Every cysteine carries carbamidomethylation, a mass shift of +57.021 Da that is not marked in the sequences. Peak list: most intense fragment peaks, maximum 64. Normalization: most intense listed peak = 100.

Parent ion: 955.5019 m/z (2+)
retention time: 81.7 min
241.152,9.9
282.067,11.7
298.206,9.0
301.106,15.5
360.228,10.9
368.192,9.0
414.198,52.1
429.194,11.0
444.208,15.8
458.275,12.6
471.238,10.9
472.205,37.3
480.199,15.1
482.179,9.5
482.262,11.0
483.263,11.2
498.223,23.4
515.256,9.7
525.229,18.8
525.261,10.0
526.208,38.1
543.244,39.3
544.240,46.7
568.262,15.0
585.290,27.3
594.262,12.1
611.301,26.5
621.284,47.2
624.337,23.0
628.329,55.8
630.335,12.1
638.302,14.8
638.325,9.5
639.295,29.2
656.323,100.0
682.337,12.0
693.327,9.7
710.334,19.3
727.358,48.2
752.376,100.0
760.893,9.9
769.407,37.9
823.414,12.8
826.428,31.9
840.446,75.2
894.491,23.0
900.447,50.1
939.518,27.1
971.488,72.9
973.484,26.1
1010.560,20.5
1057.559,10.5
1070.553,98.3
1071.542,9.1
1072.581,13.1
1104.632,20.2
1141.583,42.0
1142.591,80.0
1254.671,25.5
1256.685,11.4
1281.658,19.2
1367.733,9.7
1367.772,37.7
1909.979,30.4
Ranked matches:
* LANDEILAVAFEYTVGGK	near certain
Mods: none; Molecular formula: C87H136N20O28; From protein: Protein involved in gliding motility SprA (SAMN05444388_101261, A0A1M5G5I4); Position in protein: 454-471; Observed mass: 1908.989 Da; Order taken from the database: L1-D4, F11-E12, Y13-T14, V15-K18
What each peak is: 360.23 y4; 624.34 y6; 900.45 y8; 971.49 y9; 1070.55 y10; 1141.58 y11; 1254.67 y12; 1367.77 y13; 414.20 b4; 543.24 b5; 656.32 b6; 769.41 b7; 840.45 b8; 939.52 b9; 1010.56 b10; 525.23 b5-H2O; 526.21 b5-NH3; 638.33 b6-H2O; 639.30 b6-NH3; 752.38 b7-NH3; 823.41 b8-NH3; 628.33 a6; 472.21 internal-NDEI

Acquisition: The sample was obtained from Flavobacterium johnsoniae. Sample details: medium: CYE medium. Proteins were proteolysed with trypsin. Instrument of acquisition: timsTOF Pro.